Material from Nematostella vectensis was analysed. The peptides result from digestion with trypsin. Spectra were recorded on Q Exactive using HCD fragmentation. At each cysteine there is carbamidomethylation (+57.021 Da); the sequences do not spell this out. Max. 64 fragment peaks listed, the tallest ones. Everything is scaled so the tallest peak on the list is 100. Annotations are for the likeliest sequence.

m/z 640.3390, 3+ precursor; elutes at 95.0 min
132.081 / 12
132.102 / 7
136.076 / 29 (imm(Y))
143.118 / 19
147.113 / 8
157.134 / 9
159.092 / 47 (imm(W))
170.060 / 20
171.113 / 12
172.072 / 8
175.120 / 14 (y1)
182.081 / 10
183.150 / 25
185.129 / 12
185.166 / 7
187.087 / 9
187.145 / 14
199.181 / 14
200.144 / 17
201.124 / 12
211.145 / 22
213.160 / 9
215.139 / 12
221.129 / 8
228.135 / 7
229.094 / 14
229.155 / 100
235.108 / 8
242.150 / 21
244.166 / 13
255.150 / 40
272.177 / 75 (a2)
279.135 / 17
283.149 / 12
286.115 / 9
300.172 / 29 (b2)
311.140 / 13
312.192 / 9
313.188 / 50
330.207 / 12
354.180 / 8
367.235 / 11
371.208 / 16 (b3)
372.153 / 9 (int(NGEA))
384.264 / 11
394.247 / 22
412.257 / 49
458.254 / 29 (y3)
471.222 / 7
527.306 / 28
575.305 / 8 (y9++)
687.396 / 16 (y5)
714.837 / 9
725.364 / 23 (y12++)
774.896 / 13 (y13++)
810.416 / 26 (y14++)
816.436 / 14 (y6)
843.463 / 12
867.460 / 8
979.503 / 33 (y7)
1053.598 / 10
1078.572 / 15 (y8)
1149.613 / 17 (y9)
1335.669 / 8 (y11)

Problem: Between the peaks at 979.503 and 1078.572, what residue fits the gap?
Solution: Observed difference: 99.069. Matching residue: valine (V). Residue mass: 99.068.

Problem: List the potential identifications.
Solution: WLAVNGEAVYETKPWR
P(correct): 99%
Other possibilities: none

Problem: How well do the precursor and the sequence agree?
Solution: The mass error is +11.2 ppm, as the calculated m/z is 640.3319.

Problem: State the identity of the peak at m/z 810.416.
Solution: That's y14++ at m/z 810.416, in other words the last 14 residues (AVNGEAVYETKPWR), charge 2+.

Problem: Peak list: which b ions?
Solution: b2 and b3.

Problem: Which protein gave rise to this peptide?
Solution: alpha-L-fucosidase (NEMVEDRAFT_v1g120822, A7SJT4), residues 357 to 372 (other genes whose proteins hold it: 1).